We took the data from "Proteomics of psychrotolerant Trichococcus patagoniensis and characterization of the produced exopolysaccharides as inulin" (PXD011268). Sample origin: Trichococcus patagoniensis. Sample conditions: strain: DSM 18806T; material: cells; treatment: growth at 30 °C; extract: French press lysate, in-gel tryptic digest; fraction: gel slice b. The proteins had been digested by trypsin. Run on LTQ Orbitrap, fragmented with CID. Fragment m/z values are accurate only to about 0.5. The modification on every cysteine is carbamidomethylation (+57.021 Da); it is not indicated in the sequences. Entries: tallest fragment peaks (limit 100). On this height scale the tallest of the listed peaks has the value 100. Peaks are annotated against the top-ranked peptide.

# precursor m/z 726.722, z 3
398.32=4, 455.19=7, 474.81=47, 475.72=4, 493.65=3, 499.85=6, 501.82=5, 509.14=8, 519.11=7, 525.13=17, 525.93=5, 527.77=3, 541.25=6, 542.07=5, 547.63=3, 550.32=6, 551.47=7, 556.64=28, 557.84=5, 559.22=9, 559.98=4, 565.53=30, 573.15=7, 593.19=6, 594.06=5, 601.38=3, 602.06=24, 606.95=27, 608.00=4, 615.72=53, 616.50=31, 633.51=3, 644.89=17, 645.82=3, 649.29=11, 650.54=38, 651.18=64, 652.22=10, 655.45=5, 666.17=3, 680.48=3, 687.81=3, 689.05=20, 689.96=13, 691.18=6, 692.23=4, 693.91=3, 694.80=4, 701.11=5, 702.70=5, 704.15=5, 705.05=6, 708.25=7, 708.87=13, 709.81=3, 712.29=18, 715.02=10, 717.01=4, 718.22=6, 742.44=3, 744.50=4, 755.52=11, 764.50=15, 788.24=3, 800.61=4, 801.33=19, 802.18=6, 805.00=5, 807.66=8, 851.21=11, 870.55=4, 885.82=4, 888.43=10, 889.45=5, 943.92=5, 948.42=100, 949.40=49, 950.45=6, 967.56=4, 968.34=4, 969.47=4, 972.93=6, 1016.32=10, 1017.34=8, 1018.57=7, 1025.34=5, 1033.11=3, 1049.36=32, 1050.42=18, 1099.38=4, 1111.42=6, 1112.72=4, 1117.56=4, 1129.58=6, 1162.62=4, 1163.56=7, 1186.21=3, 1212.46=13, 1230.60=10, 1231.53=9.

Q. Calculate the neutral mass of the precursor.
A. The value is 2177.144 Da, the product of (m/z − 1.00728) and 3.

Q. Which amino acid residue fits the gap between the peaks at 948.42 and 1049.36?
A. Taking the difference yields 100.94, in agreement with threonine (T), residue mass 101.05.

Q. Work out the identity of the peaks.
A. 455.19 is y5; 651.18 is y7; 851.21 is y9; 948.42 is y10; 474.81 is y10^2; 1049.36 is y11; 525.13 is y11^2; 1162.62 is y12; 650.54 is y19^3; 801.33 is b7; 888.43 is b8; 565.53 is b10^2; 1230.60 is b11; 615.72 is b11^2; 764.50 is b14^2; 1212.46 is b11-18; 556.64 is b10-17^2 or b10-18^2; 689.05 is y20^3 or y14^2; 1016.32 is b9 or b20^2; 652.22 is y7 isotope; 802.18 is b7 isotope; 889.45 is b8 isotope; 949.40 is y10 isotope; 1050.42 is y11 isotope; 1231.53 is b11 isotope

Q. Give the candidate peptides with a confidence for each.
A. IDSVRDDSKITPEAPVGPGPK
Confidence: 99%
Other contenders: -

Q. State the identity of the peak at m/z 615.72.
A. Peak m/z 615.72 -> b11^2: the first 11 residues (IDSVRDDSKIT), charge 2+.

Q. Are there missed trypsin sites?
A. Yes, 2; the enzyme did not cut after R5 and K9.